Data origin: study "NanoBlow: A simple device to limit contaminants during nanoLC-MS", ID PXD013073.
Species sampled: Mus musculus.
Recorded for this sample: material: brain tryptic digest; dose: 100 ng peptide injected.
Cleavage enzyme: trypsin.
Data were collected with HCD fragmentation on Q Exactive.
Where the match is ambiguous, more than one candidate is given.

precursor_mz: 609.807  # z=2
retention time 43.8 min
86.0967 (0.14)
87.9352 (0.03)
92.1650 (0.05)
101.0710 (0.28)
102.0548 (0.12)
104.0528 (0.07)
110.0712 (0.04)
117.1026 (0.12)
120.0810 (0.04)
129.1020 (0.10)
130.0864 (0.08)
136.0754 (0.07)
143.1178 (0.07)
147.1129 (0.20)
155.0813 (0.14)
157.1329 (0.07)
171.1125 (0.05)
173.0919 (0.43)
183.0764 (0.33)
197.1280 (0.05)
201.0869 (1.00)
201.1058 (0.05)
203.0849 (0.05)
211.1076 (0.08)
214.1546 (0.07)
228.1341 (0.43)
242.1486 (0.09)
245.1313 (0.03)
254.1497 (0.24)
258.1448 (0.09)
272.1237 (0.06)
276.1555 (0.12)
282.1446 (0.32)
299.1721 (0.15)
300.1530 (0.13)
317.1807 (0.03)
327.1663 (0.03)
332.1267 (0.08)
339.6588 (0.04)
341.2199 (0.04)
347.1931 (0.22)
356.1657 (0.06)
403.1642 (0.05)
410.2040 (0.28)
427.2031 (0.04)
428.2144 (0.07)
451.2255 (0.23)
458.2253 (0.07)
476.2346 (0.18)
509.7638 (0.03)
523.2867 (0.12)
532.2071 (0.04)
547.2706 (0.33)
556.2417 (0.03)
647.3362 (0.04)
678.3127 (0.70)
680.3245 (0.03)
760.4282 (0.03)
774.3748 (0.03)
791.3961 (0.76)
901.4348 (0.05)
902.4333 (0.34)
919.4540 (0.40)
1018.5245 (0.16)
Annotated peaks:
mz,ion
147.1129,y1
276.1555,y2
347.1931,y3
476.2346,y4
547.2706,y5
678.3127,y6
339.6588,y6(2+)
791.3961,y7
919.4540,y8
1018.5245,y9
509.7638,y9(2+)
201.0869,b2
300.1530,b3
428.2144,b4
129.1020,y1-18
130.0864,y1-17
258.1448,y2-18
458.2253,y4-18
774.3748,y7-17
902.4333,y8-17
451.2255,y8-18(2+)
183.0764,b2-18
282.1446,b3-18
410.2040,b4-18
523.2867,b5-18
102.0548,a1
173.0919,a2
143.1178,int. AV-28
171.1125,int. AV
203.0849,int. MA
214.1546,int. QL-28
228.1341,int. VQ
242.1486,int. QL
245.1313,int. LM
272.1237,int. AEA
299.1721,int. AVQ
332.1267,int. MAE
341.2199,int. VQL
403.1642,int. MAEA
86.0967,imm(L/I)
101.0710,imm(Q)
104.0528,imm(M)
Ranked matches:
#1 EAVQLMAEAEK (99%)
Theoretical neutral mass: 1217.5962 Da; Explained intensity: 86%; Bonds covered: 9 of 10; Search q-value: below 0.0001; Protein match: Beta-soluble NSF attachment protein (Napb, P28663); Position in protein: 9-19; Organism: Mus musculus; Stretches of unproven order: E1-A2